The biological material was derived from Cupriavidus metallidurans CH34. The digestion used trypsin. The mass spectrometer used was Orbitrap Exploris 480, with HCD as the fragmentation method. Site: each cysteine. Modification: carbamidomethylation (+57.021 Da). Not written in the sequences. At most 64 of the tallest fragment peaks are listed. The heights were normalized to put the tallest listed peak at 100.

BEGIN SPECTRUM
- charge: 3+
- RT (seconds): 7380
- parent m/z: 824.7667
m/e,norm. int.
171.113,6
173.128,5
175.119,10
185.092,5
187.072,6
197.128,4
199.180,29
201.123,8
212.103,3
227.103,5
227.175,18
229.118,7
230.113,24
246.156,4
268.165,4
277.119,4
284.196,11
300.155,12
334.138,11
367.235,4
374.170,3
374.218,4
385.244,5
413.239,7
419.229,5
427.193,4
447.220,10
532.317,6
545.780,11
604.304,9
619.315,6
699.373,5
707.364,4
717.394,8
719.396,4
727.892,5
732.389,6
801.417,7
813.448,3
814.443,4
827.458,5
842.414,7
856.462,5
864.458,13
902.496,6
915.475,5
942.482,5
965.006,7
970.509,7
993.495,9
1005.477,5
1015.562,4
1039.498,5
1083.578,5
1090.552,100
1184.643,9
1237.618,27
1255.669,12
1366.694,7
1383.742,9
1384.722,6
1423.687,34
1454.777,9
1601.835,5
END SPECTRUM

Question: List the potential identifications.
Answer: TGAAGSVVDLFAQATLNHQTTLTR, near certain

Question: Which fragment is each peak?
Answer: {"175.119": "y(1)", "212.103": "b(3)-H2O", "230.113": "b(3)", "427.193": "b(6)-H2O", "447.220": "int DLFA", "719.396": "y(6)", "727.892": "y(13)++", "801.417": "y(14)++", "856.462": "y(7)", "915.475": "y(16)++", "965.006": "y(17)++", "970.509": "y(8)", "1083.578": "y(9)", "1090.552": "b(22)-NH3++", "1184.643": "y(10)", "1255.669": "y(11)", "1366.694": "y(12)-NH3", "1383.742": "y(12)", "1454.777": "y(13)", "1601.835": "y(14)"}

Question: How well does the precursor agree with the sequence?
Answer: Compared with the calculated m/z (824.7662), the error amounts to +0.6 ppm.

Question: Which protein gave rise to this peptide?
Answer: tRNA-specific adenosine deaminase (tadA, Q1LN20), residues 117 to 140.

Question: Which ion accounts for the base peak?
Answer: The m/z 1090.552 peak is b(22)-NH3++, meaning the first 22 residues (TGAAGSVVDLFAQATLNHQTTL), charge 2+ after loss of ammonia.

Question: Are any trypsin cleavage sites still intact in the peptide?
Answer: It has none.